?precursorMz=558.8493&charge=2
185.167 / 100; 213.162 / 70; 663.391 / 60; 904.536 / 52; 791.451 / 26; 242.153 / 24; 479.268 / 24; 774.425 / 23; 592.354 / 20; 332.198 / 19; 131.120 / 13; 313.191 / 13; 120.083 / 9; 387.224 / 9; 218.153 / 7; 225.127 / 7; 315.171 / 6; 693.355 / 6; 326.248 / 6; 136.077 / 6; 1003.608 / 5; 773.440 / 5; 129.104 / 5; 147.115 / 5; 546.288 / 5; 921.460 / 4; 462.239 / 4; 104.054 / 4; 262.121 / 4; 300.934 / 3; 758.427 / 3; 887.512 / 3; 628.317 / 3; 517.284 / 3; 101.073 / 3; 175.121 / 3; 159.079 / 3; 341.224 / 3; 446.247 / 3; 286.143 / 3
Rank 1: LVLQALFNAK - very strong, 99%
Mass error: +12.3 ppm | Matched intensity: 86% | Measured neutral mass: 1115.684 Da
Peak labels:
101.07	immonium Q
120.08	immonium F
129.10	y1-H2O
147.12	y1
185.17	a2
213.16	b2
218.15	y2
242.15	int LQ
262.12	int FN
313.19	int LQA
315.17	y3-NH3
326.25	b3
332.20	y3
341.22	int VLQ
446.25	int ALFN
462.24	y4-NH3
479.27	y4
592.35	y5
663.39	y6
774.43	y7-NH3
791.45	y7
887.51	y8-NH3
904.54	y8
1003.61	y9

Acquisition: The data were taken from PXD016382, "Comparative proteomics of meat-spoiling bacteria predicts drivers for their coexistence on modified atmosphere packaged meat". Experimental condition: material: bacterial cells; medium: meat simulation medium; time: exponential growth phase. The proteins were cleaved with trypsin. Tandem mass spectra were obtained on Q Exactive HF-X by means of HCD fragmentation.